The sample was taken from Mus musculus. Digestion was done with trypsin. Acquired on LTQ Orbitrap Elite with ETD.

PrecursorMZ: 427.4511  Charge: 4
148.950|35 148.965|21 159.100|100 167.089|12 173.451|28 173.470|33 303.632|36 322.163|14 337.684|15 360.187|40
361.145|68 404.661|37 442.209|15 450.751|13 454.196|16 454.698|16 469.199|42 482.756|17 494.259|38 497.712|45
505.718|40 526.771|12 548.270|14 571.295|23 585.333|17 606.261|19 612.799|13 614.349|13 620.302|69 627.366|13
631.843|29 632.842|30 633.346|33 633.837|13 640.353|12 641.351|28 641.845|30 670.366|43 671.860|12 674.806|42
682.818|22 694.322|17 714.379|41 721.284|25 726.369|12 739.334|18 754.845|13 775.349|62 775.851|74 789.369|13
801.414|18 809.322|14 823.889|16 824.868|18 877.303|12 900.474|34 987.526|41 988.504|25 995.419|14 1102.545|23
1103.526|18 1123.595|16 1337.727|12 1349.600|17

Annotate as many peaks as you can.
159.10 z1
322.16 z2
469.20 z3
606.26 z4
303.63 z4++
721.28 z5
361.15 z5++
404.66 z6++
454.20 z7++
497.71 z8++
674.81 z11++
739.33 z12++
360.19 c3
585.33 c5
714.38 c6
801.41 c7
900.47 c8
494.26 c9++
1102.55 c10
620.30 c11++
775.35 c13++
809.32 z6+H
995.42 z8+H
454.70 z7++ iso1
775.85 c13++ iso1

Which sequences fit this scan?
NVEKPESVSDHM(+15.99)YR 99%

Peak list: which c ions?
c3, c5, c6, c7, c8, c9, c10, c11 and c13.